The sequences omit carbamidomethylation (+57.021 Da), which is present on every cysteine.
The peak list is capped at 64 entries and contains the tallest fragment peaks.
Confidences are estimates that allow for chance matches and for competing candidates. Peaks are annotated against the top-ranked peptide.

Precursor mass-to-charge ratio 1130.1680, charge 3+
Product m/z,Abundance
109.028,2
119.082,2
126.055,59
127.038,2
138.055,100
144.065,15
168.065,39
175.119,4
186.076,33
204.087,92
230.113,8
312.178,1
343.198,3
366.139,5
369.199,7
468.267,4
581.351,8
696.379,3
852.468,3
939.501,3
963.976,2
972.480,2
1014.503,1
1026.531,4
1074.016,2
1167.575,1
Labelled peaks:
  138.055 ox HexNAc fragment
  144.065 ox HexNAc fragment
  168.065 ox HexNAc-2H2O
  175.119 y1
  186.076 ox HexNAc-H2O
  204.087 ox HexNAc
  230.113 b2
  312.178 y2
  343.198 b3
  366.139 ox HexHexNAc
  369.199 y3
  468.267 y4
  581.351 y5
  696.379 y6
  852.468 y8
  939.501 y9
  972.480 Y0^2
  1026.531 y10
  1074.016 Y1^2
Best match: TQLTCSLNSSGVDIVGHR with an N-glycan of about 1445 Da, composition not settled
Probability: 90%
Neutral mass: 3387.482 Da

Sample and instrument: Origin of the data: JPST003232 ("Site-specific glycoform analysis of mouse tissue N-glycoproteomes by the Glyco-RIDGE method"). The sample derives from Mus musculus. The study maps site-specific N-glycoforms across six mouse tissues (kidney, liver, pancreas, spleen, stomach, testis) to compare glycan heterogeneity between tissues. It uses an MS1-based glycopeptide detection method (Glyco-RIDGE). Glycopeptides were desialylated and some were fractionated on reversed-phase (ODS) before LC-MS. Conditions of this sample: material: testis. The proteins had been digested by trypsin. The spectra were recorded on LTQ Orbitrap Velos.